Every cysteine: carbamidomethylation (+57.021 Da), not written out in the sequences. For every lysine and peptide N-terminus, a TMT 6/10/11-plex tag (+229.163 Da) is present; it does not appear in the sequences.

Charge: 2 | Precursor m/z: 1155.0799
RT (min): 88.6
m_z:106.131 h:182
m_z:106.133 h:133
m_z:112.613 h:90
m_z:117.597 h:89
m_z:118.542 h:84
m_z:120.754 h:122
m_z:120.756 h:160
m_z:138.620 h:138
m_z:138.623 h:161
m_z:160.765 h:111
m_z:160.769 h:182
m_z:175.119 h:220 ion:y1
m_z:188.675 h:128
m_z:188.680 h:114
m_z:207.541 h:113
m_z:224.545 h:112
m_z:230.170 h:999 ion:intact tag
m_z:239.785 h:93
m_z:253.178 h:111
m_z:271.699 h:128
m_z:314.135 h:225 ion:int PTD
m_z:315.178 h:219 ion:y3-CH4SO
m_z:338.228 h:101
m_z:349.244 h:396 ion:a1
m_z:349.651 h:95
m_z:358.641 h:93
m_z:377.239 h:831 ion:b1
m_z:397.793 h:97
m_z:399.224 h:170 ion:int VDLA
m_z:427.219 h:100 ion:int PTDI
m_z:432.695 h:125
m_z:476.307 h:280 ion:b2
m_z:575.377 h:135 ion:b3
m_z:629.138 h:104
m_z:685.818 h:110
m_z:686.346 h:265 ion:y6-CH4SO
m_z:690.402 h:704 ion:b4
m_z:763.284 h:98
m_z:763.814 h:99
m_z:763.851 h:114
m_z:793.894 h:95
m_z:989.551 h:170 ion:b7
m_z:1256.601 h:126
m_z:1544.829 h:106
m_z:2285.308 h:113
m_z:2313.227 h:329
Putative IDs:
- FVVDLADSVAPTDIEEGM[+15.9949]R (0.90)
Modified residues: oxidation on M18
Mass error: -0.3 ppm
Intensity explained: 54%
Bonds covered: 6 of 18
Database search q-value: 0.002
Source protein: 26S proteasome regulatory subunit 7 (Rpt1, Q7KMQ0)
Position in protein: 121-139
Neutral mass: 2308.145 Da

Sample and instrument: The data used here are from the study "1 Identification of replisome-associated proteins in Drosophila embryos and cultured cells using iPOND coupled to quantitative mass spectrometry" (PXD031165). Taxonomy: Drosophila melanogaster. Sample conditions: material: whole embryos; time: 3-5 h after egg laying (post-MZT); extract: iPOND streptavidin pull-down of EdU-labelled nascent chromatin; multiplexed conditions: EdU pulse and thymidine chase replicates. Enzyme: trypsin. These are HCD spectra.